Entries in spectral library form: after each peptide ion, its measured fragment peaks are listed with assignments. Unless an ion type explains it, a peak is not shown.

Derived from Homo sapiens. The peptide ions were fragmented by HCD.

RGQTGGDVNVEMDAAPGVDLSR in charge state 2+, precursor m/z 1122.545
(101.072, 3) (Imm-Q)
(127.087, 3) (int PG-CO)
(155.082, 8) (int PG)
(157.109, 3) (y1-H2O)
(158.093, 3) (y1-NH3)
(175.119, 13) (y1)
(226.119, 14) (int APG)
(229.119, 3) (int VE)
(369.177, 3) (int PGVD)
(375.236, 50) (y3)
(482.262, 2) (int PGVDL)
(490.264, 4) (y4)
(672.307, 56) (b7)
(726.376, 10) (y7-NH3)
(743.407, 15) (y7)
(797.419, 2) (y8-NH3)
(814.447, 3) (y8)
(885.480, 80) (y9)
(984.488, 8) (b10)
(1000.508, 3) (y10)
(1113.534, 44) (b11)
(1114.027, 100) (precursor-NH3++)
(1131.549, 10) (y11)
(1359.599, 77) (b13)
(1473.677, 4) (a15)
(1501.674, 24) (b15)
(1572.773, 34) (y15)
(1869.850, 19) (b19)
Match confidence: 99%

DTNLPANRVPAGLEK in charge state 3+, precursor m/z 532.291
(102.055, 6) (Imm-E)
(129.066, 6) (int AG)
(129.103, 37) (y1-H2O)
(130.087, 24) (y1-NH3)
(141.102, 6) (int PA-CO)
(147.113, 42) (y1)
(169.097, 5) (int PA)
(189.087, 39) (a2)
(197.129, 5) (int VP)
(199.072, 24) (b2-H2O)
(200.139, 31) (int NL-CO)
(216.098, 6) (int TN)
(217.083, 19) (b2)
(228.136, 7) (int NL)
(258.145, 19) (y2-H2O)
(276.156, 12) (y2)
(313.115, 23) (b3-H2O)
(331.125, 19) (b3)
(439.245, 7) (int PANR)
(527.802, 6) (y10++)
(528.306, 7) (y10++ M+1)
(538.308, 9) (int PANRV)
(567.824, 7) (y11-NH3++)
(576.331, 100) (y11++)
(614.352, 18) (y6)
(632.873, 13) (y12++)
(681.375, 5) (y13-NH3++)
(689.897, 11) (y13++)
(1151.657, 17) (y11)
Match confidence: 99%